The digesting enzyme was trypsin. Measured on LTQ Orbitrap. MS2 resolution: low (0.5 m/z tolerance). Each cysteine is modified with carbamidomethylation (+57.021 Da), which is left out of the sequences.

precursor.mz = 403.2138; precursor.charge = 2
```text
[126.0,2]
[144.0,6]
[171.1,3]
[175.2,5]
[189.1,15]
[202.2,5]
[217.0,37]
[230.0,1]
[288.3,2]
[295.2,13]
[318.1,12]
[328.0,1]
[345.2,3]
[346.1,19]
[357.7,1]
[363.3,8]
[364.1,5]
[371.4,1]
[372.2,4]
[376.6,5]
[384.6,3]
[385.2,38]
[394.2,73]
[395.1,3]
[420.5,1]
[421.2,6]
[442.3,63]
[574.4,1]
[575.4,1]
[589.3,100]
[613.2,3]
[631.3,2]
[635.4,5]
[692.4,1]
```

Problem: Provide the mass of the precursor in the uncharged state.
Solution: Result 804.413 Da; calc: (m/z − 1.00728) × 2.

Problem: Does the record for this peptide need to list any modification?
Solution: No, nothing to report.

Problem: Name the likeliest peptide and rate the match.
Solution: DTFGPIR
Confidence: 0.99

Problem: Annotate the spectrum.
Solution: y5 589.3 | prec-H2O 2+ 394.2 | y4 442.3 | y3 385.2 | b2 217.0 | b3-H2O 346.1 | a2 189.1 | y5 2+ 295.2 | b4 421.2 | y1 175.2 | b3 364.1 | b6-H2O 613.2 | b6 631.3

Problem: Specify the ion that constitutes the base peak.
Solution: m/z 589.3 corresponds to y5, i.e. the last 5 residues (FGPIR), charge 1+.

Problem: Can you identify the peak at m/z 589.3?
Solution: The peak at m/z 589.3 comes from y5, that is, the last 5 residues (FGPIR), charge 1+.

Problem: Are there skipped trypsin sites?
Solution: No missed sites.